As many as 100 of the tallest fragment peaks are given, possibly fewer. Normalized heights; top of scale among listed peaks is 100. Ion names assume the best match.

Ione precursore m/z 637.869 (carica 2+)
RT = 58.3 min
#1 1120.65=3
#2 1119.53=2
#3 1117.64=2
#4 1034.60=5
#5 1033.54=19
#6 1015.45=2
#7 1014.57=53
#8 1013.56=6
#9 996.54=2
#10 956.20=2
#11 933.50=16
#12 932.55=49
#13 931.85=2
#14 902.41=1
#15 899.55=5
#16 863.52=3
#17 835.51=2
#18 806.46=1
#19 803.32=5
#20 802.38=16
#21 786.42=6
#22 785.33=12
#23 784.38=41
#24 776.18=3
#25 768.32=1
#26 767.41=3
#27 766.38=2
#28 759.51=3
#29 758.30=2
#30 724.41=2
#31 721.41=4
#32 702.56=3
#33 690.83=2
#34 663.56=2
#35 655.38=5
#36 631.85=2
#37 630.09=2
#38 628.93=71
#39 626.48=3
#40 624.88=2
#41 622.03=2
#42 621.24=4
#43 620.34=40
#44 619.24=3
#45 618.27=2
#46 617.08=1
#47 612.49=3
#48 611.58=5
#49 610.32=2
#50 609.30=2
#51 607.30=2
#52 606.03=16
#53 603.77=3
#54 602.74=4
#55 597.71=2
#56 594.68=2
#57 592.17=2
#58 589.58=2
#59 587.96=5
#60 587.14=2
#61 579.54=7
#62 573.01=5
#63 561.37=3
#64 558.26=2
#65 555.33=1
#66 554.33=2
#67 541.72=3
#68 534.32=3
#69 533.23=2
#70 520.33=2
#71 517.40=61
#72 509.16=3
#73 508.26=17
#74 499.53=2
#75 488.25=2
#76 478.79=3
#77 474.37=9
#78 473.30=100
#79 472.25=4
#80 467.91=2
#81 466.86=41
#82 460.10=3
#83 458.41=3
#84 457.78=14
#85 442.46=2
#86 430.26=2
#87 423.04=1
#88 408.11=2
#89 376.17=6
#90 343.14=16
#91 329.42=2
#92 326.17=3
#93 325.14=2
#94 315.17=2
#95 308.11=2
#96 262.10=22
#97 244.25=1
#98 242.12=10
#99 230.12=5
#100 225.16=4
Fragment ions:
- y1, 376.17
- y2, 473.30
- y3, 620.34
- y4, 721.41
- y5, 835.51
- y6, 932.55
- y6++, 466.86
- y7, 1033.54
- y7++, 517.40
- b2, 242.12
- b3, 343.14
- b6, 655.38
- b7, 802.38
- b8, 899.55
- y6-H2O++, 457.78
- y7-H2O++, 508.26
- b2-NH3, 225.16
- b3-NH3, 326.17
- b7-H2O, 784.38
- a3, 315.17
- precursor-H2O++, 628.93
- y2 isotope, 474.37
- y3 isotope, 621.24
- b7 isotope, 803.32
- y6 isotope, 933.50
- y7 isotope, 1034.60
Top hit: LQTPNTFPK(tmt) [0.99]
Elemental formula: C56[13C]4H96N13[15N]O16
Calculated monoisotopic mass: 1273.7233 Da
Cleavages seen: 7 of 8
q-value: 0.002
Species: Homo sapiens
Precursor neutral mass: 1273.723 Da
Order not fixed by the main ion series: L1-Q2

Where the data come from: Sample: Homo sapiens. Experimental condition: strain: SH-SY5Y; material: cell lysate; extract: streptavidin enrichment of probe-labelled proteins. Digest: trypsin. MS/MS on Orbitrap Fusion Lumos, fragmentation by CID. The fragment scans are low resolution (about ±0.5 m/z).